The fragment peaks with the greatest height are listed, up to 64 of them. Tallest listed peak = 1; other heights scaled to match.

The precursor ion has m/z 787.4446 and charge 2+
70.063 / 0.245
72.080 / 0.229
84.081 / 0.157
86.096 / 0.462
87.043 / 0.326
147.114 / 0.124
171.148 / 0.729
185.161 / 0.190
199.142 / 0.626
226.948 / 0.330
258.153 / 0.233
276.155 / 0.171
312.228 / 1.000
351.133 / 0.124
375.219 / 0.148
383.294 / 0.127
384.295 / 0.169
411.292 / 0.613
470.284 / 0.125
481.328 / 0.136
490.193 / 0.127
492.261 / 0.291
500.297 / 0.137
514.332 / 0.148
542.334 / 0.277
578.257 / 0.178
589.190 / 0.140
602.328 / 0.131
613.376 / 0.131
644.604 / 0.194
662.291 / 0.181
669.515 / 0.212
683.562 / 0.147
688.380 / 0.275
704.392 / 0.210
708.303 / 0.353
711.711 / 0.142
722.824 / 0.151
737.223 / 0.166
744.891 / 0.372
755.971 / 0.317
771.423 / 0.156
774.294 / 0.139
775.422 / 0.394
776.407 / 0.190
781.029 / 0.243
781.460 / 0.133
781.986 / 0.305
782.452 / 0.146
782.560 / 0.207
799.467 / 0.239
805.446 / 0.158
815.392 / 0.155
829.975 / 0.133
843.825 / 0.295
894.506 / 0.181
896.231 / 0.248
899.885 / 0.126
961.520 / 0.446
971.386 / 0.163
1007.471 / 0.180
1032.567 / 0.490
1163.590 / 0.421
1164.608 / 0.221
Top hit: VVLVMASVADTLVEK (0.99)
Modifications: none; Theoretical neutral mass: 1572.8797 Da; Precursor mass error: -3.2 ppm; Bonds covered: 10 of 14; From protein: NADP-dependent glyceraldehyde-3-phosphate dehydrogenase (L484_014472, W9R5Q7); Position in protein: 303-317; Residues the ladder does not order: S7-V8, D10-L12
Annotated peaks:
b3 312.228
a2 171.148
b2 199.142
b4 411.292
y10 1032.567
immonium L/I 86.096
y9 961.520
y11 1163.590
y7 775.422
b5 542.334
y13++ 688.380
b8 799.467
immonium V 72.080
y6 704.392
y2 276.155
immonium K-NH3 84.081
y3 375.219
b8-H2O 781.460
b6 613.376
y1 147.114

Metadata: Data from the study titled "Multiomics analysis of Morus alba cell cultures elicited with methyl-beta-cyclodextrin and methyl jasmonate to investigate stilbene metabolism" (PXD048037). The origin of the sample is Morus alba. Sample details: material: suspension culture cells; extract: total protein, phenol extraction, tryptic digest; treatment: control (unelicited); time: 24 h. Digested with trypsin. Instrument = 6550 iFunnel Q-TOF LC/MS; fragmentation = CID.